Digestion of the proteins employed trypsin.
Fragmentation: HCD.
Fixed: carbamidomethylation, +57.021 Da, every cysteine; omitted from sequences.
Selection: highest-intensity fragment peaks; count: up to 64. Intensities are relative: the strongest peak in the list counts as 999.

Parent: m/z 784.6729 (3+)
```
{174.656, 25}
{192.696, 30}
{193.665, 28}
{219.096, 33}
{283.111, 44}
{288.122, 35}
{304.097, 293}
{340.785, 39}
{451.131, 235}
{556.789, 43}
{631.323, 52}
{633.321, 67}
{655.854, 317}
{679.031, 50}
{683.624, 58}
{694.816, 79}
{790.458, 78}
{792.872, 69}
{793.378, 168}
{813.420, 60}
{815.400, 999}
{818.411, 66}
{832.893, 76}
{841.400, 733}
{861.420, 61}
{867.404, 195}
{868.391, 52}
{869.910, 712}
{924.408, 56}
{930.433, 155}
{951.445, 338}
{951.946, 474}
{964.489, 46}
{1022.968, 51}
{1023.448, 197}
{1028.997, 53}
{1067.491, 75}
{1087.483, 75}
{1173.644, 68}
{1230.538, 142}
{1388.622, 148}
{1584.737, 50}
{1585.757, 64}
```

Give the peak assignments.
304.097 = b3, 451.131 = b4, 631.323 = y6, 694.816 = y13++, 792.872 = y15++, 815.400 = y8, 832.893 = y16-NH3++, 841.400 = y16++, 869.910 = y17++, 930.433 = y9, 951.445 = y18++, 951.946 = y18++ isotope, 1067.491 = y10, 1230.538 = y11, 1388.622 = y13, 1584.737 = y15

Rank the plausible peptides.
DGMM(+15.99)YGPPVGTYHDPSAQEAGR, probability 0.95

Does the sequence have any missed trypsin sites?
None.

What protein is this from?
Transcription factor 20 (TCF20, Q9UGU0), residues 1141 to 1162.